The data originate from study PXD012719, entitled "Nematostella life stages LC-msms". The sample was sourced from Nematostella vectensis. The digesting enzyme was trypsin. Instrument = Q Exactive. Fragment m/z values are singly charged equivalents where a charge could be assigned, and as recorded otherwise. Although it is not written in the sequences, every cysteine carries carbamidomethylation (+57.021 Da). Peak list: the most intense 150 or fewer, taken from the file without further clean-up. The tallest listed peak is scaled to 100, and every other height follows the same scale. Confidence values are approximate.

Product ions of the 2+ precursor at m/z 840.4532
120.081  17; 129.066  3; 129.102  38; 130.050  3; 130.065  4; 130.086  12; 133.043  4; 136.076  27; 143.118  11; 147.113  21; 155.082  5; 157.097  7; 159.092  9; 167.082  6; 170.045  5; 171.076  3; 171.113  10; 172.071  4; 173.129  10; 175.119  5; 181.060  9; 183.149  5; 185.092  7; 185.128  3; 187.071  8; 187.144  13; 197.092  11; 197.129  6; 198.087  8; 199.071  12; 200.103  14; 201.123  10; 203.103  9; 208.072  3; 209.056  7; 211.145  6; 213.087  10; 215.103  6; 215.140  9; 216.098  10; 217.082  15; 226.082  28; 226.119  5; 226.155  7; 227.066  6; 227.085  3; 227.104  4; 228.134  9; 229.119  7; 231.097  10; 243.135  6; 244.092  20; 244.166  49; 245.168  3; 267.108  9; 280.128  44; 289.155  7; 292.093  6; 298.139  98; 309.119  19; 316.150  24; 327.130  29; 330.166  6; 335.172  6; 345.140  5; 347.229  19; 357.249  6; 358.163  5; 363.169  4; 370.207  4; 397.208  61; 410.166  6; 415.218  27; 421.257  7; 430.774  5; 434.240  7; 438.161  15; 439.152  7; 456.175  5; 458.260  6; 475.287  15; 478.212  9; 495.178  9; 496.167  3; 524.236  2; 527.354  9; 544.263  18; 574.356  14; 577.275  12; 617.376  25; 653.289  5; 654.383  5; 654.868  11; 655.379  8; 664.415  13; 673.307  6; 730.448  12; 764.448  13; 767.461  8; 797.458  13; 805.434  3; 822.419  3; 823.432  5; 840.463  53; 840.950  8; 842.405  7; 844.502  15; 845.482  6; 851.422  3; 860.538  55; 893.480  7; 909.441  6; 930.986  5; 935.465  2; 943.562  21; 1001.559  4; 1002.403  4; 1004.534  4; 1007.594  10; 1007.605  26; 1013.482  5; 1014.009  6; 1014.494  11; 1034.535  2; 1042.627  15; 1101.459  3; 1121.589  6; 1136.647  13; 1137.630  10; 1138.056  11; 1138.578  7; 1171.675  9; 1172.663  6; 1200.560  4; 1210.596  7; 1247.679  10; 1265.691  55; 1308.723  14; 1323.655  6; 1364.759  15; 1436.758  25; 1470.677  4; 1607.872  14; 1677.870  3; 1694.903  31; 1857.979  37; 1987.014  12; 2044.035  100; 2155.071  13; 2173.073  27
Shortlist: {"(+42.01)-ATTVEEFPVHGLLPK": "99%"}
Modified residues: acetylation on the N-terminus
Monoisotopic mass: 1678.8930 Da
Explained intensity: 35%
Bonds covered: 11 of 14
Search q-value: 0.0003
Organism: Nematostella vectensis
Precursor neutral mass: 1678.892 Da
Residues the ladder does not order: A1-T2, P8-V9, G11-L12
Ion assignments: 298.14: b3-H2O, 397.21: b4-H2O, 860.54: y8, 1265.69: y11, 244.17: y2, 129.10: y1-H2O, 415.22: b4, 1007.61: y9, 617.38: internal PVHGLL, 316.15: b3, 147.11: y1, 544.26: b5, 120.08: imm F, 1364.76: y12, 1136.65: y10, 664.42: y6, 130.09: y1-NH3, 577.28: b10^2+, 197.09: b2-H2O, 1247.68: y11-H2O, 527.35: y5, 226.16: y2-H2O, 421.26: internal HGLL, 215.10: b2, 357.25: y3, 1323.66: b12, 673.31: b6, 330.17: internal TVE, 358.16: internal VEE, 430.77: y8^2+, 245.17: y2 iso1